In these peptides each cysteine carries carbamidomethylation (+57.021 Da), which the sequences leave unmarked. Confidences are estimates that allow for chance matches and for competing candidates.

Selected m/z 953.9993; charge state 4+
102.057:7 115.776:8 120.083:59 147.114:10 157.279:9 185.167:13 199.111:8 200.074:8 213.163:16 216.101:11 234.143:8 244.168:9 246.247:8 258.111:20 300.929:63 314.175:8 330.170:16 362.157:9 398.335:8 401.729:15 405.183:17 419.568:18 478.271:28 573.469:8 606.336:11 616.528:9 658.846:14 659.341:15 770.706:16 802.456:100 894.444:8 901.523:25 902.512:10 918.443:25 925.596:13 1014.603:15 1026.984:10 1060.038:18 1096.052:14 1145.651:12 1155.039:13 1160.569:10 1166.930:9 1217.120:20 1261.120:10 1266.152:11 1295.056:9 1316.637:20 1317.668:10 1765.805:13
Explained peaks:
  147.114 y1
  478.271 y4
  606.336 y6
  802.456 y8
  401.729 y8(2+)
  901.523 y9
  1014.603 y10
  1145.651 y11
  213.163 b2
  918.443 b18(2+)
  1261.120 b24(2+)
  185.167 a2
  199.111 internal PT
  258.111 internal QE
  405.183 internal FQE
  102.057 imm. E
  120.083 imm. F
Hits:
* VLPTPMMNIINGGSHSDAPIAFQEFMIVPVGAPSFK (90%)
Theoretical neutral mass: 3811.9140 Da; Precursor mass error: +14.2 ppm; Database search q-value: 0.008; Protein's organism: Carnobacterium maltaromaticum; Measured neutral mass: 3811.968 Da; Order not fixed by the main ion series: V1-L2, P3-A18, P19-E24, P29-V30, G31-A32, P33-F35

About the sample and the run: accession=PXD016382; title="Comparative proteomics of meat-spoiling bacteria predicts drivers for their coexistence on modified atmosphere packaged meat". Sample details: material: bacterial cells; medium: meat simulation medium; time: exponential growth phase. For digestion, trypsin was used. Data were collected with HCD fragmentation on Q Exactive HF-X.